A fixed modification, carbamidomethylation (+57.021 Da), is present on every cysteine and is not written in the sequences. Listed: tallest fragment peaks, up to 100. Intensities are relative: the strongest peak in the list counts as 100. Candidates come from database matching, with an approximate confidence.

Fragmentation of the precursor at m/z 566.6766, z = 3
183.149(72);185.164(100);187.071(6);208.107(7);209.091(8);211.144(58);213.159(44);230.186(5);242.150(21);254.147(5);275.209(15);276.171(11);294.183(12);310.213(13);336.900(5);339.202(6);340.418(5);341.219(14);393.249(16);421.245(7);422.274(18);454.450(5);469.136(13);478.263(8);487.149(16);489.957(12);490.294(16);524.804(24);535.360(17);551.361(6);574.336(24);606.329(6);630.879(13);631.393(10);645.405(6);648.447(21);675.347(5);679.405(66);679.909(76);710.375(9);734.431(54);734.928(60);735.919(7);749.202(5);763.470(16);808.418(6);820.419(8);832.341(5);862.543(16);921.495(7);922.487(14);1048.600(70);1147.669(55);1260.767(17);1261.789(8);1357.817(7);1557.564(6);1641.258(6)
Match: VLQPLVGEVDILFKK, confident, 99%
Elemental formula: C81H136N18O21 | Monoisotopic mass: 1697.0127 Da | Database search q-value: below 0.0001 | Precursor neutral mass: 1697.008 Da
Peaks accounted for: 183.149 int(PL-CO), 185.164 a2, 187.071 int(GE), 211.144 int(PL), 213.159 b2, 242.150 int(LQ), 275.209 y2, 276.171 int(FK), 310.213 int(PLV), 339.202 int(LQP), 341.219 b3, 421.245 b4-NH3, 422.274 y3, 524.804 y9^2+, 535.360 y4, 551.361 b5, 574.336 y10^2+, 630.879 y11^2+, 648.447 y5, 679.405 y12^2+, 679.909 y12^2+ M+1, 734.431 y13-H2O^2+, 734.928 y13-NH3^2+, 763.470 y6, 862.543 y7, 1048.600 y9, 1147.669 y10, 1260.767 y11, 1357.817 y12

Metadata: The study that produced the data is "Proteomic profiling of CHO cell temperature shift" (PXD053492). The specimen is from Cricetulus griseus. The sample: strain: CHO-K1 (monoclonal antibody producing); material: cells; medium: SFM-II; treatment: 37 °C (no shift). Proteins were digested with trypsin. Precursors were fragmented using HCD; instrument: Orbitrap Eclipse.